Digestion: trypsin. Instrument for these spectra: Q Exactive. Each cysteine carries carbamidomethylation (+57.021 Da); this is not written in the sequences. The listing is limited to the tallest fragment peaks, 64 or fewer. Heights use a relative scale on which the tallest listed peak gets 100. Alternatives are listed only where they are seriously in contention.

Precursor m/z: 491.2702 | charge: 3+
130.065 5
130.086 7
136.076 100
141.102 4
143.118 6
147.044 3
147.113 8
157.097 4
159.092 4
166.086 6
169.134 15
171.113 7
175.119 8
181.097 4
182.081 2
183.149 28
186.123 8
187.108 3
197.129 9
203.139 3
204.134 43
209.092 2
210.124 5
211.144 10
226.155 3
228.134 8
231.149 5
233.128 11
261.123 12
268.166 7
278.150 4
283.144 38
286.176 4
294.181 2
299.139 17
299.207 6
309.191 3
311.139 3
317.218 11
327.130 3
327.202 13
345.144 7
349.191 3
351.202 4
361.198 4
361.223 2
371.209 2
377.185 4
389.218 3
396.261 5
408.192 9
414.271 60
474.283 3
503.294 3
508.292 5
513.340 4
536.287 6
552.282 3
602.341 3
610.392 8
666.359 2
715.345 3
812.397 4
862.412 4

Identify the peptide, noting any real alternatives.
YYKPYFPVPIGK (99%)

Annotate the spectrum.
147.113: y1, 204.134: y2, 317.218: y3, 414.271: y4, 513.340: y5, 610.392: y6, 327.130: b2, 552.282: b4, 715.345: b5, 862.412: b6, 130.086: y1-NH3, 186.123: y2-H2O, 187.108: y2-NH3, 299.207: y3-H2O, 396.261: y4-H2O, 299.139: a2, 143.118: int IG-CO, 169.134: int PV-CO, 171.113: int IG, 183.149: int PI-CO, 197.129: int PV, 211.144: int PI, 226.155: int KP, 233.128: int PY-CO, 261.123: int PY, 268.166: int PIG, 283.144: int YF-CO, 294.181: int PVP, 311.139: int YF, 389.218: int YKP, 408.192: int PYF, 536.287: int KPYF, 136.076: imm. Y

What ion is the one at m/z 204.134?
At m/z 204.134 the ion is y2, which denotes the last 2 residues (GK), charge 1+.

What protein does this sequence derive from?
Complement factor H (CFH, F7E3H8), residues 348 to 359.